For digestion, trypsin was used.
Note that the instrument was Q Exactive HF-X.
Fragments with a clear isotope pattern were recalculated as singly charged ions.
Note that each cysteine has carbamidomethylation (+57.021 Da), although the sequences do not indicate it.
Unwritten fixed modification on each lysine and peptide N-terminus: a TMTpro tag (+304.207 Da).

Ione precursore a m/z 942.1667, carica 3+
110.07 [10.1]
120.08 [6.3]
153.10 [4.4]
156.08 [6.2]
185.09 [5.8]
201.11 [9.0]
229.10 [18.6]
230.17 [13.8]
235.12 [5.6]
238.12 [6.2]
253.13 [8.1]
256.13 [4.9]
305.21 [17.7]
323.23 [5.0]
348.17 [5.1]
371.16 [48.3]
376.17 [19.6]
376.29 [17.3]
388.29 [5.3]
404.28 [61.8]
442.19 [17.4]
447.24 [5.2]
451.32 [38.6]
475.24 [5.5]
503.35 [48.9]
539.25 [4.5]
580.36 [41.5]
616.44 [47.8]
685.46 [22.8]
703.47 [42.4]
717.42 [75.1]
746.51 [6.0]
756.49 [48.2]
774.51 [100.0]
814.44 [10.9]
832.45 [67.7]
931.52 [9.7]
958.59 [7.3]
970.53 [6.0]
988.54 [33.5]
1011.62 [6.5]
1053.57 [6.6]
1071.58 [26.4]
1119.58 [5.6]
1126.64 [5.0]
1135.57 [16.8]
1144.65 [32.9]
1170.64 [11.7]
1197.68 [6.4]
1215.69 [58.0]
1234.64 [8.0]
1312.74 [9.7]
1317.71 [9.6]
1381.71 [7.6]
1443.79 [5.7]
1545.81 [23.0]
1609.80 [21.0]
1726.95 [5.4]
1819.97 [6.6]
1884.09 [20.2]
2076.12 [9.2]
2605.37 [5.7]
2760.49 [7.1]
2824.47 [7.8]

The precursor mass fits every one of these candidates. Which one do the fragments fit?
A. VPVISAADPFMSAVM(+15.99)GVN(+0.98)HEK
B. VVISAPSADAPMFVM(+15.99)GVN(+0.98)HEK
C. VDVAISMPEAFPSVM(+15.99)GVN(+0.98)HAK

B, sequence VVISAPSADAPMFVM(+15.99)GVN(+0.98)HEK. b and y ions that find a matching peak: 9 for A, 20 for B and 3 for C.

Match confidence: confident
Peak annotations: [(451.32, "y_1"), (580.36, "y_2"), (717.42, "y_3"), (832.45, "y_4"), (931.52, "y_5"), (988.54, "y_6"), (1135.57, "y_7"), (1234.64, "y_8"), (1381.71, "y_9"), (1609.80, "y_11"), (404.28, "b_1"), (503.35, "b_2"), (616.44, "b_3"), (703.47, "b_4"), (774.51, "b_5"), (958.59, "b_7"), (1144.65, "b_9"), (1215.69, "b_10"), (1312.74, "b_11"), (1443.79, "b_12"), (814.44, "y_4-H2O"), (970.53, "y_6-H2O"), (1071.58, "y_7-CH4SO"), (1170.64, "y_8-CH4SO"), (1317.71, "y_9-CH4SO"), (1545.81, "y_11-CH4SO"), (685.46, "b_4-H2O"), (756.49, "b_5-H2O"), (1011.62, "b_8-H2O"), (1126.64, "b_9-H2O"), (1197.68, "b_10-H2O"), (376.29, "a_1"), (746.51, "a_5"), (2824.47, "precursor"), (185.09, "int(PS)"), (201.11, "int(PM-CO)"), (229.10, "int(PM)"), (238.12, "int(SAP-H2O)"), (256.13, "int(SAP)"), (371.16, "int(PSAD)"), (376.17, "int(PMF)"), (442.19, "int(PSADA)"), (475.24, "int(PMFV)"), (539.25, "int(PSADAP)"), (110.07, "immonium H"), (120.08, "immonium F"), (305.21, "whole tag")]